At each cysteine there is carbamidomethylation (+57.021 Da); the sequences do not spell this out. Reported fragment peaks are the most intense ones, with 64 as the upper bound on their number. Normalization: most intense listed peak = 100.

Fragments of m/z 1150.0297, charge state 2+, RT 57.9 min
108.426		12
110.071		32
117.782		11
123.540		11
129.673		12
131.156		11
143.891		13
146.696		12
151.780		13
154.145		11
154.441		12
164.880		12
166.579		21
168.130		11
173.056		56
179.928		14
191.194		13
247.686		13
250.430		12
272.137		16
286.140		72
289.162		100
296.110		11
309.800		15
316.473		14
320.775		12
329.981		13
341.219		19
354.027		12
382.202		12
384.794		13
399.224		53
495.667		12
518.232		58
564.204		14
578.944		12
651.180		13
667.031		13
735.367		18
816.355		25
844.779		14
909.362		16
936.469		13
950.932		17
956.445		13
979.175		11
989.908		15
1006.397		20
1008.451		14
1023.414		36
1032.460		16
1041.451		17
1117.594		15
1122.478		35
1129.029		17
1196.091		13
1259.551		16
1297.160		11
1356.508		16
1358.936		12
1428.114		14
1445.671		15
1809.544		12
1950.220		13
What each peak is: y2 (289.162); y4 (518.232); y8 (1023.414); y9 (1122.478); y10 (1259.551); b1 (173.056); b2 (286.140); b3 (399.224); y2-NH3 (272.137); y8-NH3 (1006.397); int IIN (341.219); imm(H) (110.071)
Candidate: [+43.0058]-EIINVGHSFHVNFEDNDNR
Probability correct: 99%
Mods: carbamylation on the N-terminus; Molecular formula: C98H143N31O34; Calculated mass: 2298.0414 Da; Share of listed intensity explained: 42%; Bonds covered: 8 of 18; Source protein: Carbonic anhydrase 1 (CA1, P00915); Protein positions: 59-77; Organism: Homo sapiens; Measured neutral mass: 2298.045 Da; Residues whose order the peaks leave open: N4-F9, N12-D15, N16-D17, N18-R19

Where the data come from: Organism: Homo sapiens. For digestion, trypsin was used. Peptide fragmentation: HCD.